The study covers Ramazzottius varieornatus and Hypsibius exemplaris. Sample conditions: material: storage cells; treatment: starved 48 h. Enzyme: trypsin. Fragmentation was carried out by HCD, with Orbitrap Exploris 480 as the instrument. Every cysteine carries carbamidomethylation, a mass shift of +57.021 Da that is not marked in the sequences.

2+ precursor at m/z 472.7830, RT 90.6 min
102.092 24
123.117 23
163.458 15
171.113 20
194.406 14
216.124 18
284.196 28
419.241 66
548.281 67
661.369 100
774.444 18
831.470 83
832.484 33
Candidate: LGILEPFR, 99%
Mods: none
Molecular formula: C45H73N11O11
Error: +2.5 ppm
Matched intensity: 75%
Bond coverage: 5 of 7
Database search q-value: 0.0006
From protein: T-complex protein 1 subunit beta (BV898_07507, A0A1W0WTF8)
Residues: 488-495
Observed mass: 943.551 Da
Order taken from the database: P6-R8
Peak assignments:
| m/z | ion |
|---|---|
| 419.24 | y3 +PFR |
| 548.28 | y4 +E |
| 661.37 | y5 +L |
| 774.44 | y6 +I |
| 831.47 | y7 +G |
| 171.11 | b2 +LG |
| 284.20 | b3 +I |